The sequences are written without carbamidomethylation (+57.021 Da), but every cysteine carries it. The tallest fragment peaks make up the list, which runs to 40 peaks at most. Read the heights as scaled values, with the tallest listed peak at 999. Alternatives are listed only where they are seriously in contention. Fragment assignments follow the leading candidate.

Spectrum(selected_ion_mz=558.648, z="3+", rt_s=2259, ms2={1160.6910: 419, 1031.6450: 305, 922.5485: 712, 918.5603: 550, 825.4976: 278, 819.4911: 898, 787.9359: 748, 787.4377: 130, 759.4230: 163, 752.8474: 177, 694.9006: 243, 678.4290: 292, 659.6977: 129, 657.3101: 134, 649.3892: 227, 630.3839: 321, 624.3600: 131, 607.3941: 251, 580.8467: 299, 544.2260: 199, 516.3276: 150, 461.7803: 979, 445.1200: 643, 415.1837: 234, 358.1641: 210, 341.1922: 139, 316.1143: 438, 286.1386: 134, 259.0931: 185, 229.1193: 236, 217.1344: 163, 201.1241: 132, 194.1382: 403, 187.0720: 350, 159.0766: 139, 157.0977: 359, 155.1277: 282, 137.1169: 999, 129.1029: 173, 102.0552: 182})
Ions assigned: 102.0552 = immonium E; 129.1029 = a2; 137.1169 = y1-H2O; 155.1277 = y1; 157.0977 = b2; 159.0766 = int. GE-CO; 187.0720 = int. GE; 201.1241 = int. EV-CO; 229.1193 = int. EV; 259.0931 = int. EE; 286.1386 = b3; 316.1143 = int. GEE; 358.1641 = int. EEV; 415.1837 = b4; 516.3276 = y9^2+; 580.8467 = y10^2+; 630.3839 = y11^2+; 649.3892 = y5; 694.9006 = y12^2+; 759.4230 = y13^2+; 787.9359 = y14^2+; 819.4911 = y7; 918.5603 = y8; 1031.6450 = y9; 1160.6910 = y10
Ranked matches:
#1 VGEEVEIVGIK[+8.0142]ETQK[+8.0142]	0.99
Formula: C60[13C]12H124N14[15N]4O26
Matched intensity: 64%
Backbone bonds with an ion: 10 of 14
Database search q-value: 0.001
Protein's organism: Escherichia coli
Order not shown by the fragments: G9-I10, K11-Q14

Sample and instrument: The sample is from Escherichia coli. The sample was digested using trypsin. Setup: LTQ Orbitrap Elite, HCD.